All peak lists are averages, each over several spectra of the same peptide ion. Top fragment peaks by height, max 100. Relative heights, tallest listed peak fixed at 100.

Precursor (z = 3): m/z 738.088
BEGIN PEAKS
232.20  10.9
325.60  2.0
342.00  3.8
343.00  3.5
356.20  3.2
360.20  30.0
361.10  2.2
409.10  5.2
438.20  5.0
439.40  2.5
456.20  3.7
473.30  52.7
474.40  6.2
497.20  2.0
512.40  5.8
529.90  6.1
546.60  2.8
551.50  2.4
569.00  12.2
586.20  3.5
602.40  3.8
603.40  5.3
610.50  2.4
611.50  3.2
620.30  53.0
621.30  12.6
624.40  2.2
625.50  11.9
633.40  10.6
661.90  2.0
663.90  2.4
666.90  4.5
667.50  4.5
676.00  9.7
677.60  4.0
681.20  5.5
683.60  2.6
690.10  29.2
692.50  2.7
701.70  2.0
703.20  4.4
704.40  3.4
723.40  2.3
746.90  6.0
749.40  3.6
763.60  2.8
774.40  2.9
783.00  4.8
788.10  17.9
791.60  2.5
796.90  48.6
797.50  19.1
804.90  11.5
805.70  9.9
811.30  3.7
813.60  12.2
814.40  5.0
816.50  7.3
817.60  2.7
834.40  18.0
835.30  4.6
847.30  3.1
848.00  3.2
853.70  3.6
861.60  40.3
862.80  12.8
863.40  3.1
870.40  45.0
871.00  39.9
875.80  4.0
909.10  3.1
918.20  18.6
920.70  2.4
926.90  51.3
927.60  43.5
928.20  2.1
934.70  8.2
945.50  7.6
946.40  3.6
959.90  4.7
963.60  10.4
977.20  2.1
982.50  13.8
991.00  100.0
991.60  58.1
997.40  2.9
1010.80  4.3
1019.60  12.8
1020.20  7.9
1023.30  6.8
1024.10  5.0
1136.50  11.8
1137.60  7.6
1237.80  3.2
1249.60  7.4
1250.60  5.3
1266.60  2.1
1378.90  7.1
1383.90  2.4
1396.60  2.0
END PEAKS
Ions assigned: 232.20 [y(2)], 360.20 [y(3)], 473.30 [y(4)], 620.30 [y(5)], 834.40 [y(7)], 963.60 [y(8)], 512.40 [b(10)^2+], 1136.50 [b(11)], 569.00 [b(11)^2+], 1249.60 [b(12)], 625.50 [b(12)^2+], 1378.90 [b(13)], 690.10 [b(13)^2+], 796.90 [b(15)^2+], 870.40 [b(16)^2+], 926.90 [b(17)^2+], 991.00 [b(18)^2+], 1019.60 [b(19)^2+], 456.20 [y(4)-NH3], 816.50 [y(7)-H2O], 945.50 [y(8)-H2O], 813.60 [y(14)-H2O^2+], 788.10 [b(15)-H2O^2+], 861.60 [b(16)-H2O^2+], 918.20 [b(17)-H2O^2+], 982.50 [b(18)-NH3^2+ or b(18)-H2O^2+], 474.40 [y(4) isotope], 621.30 [y(5) isotope], 817.60 [y(7)-H2O isotope], 835.30 [y(7) isotope], 1137.60 [b(11) isotope], 1250.60 [b(12) isotope]
Best candidate: LGGELVGHLFLLELTFLQGR
Probability: 0.98
Matched intensity: 61%
Protein match: Adenine phosphoribosyltransferase (apt1, O42842)
Residues: 145-164
Residues whose order the peaks leave open: L1-F10, L14-T15

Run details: Organism of origin: Schizosaccharomyces pombe. Acquired with CID fragmentation. The fragment scans are low resolution (about ±0.5 m/z).